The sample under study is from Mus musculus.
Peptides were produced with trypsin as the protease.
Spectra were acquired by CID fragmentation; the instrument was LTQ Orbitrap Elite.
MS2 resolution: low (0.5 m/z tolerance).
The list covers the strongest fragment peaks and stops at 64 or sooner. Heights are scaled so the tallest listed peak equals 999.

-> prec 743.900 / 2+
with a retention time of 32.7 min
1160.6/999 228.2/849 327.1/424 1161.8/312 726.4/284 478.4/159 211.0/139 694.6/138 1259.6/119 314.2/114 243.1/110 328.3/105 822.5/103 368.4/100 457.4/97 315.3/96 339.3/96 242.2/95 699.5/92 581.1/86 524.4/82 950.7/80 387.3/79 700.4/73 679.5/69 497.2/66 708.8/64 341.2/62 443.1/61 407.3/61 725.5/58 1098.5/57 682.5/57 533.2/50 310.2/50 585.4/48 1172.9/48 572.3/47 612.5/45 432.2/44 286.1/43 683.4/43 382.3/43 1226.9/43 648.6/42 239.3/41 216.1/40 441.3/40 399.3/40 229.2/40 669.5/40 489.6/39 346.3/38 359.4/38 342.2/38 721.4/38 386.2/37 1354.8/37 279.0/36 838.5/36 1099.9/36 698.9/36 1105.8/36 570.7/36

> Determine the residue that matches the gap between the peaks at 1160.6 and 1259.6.
It works out to 99.0, which fits valine (V) (residue mass 99.1).

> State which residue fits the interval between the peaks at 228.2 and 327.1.
The spacing comes out at 98.9. That corresponds to valine (V), residue mass 99.1.

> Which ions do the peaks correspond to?
- 211.0: b2-17
- 228.2: b2
- 310.2: b3-17
- 327.1: b3
- 407.3: b4-17
- 478.4: y4
- 581.1: y10^2
- 694.6: y6 or y12^2
- 822.5: y7
- 950.7: y8
- 1160.6: y10
- 1259.6: y11

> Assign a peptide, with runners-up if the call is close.
1. VQVPIQQSEYPAK, probability 99%

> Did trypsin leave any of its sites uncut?
Missed sites: 0.

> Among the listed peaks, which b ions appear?
b2 and b3.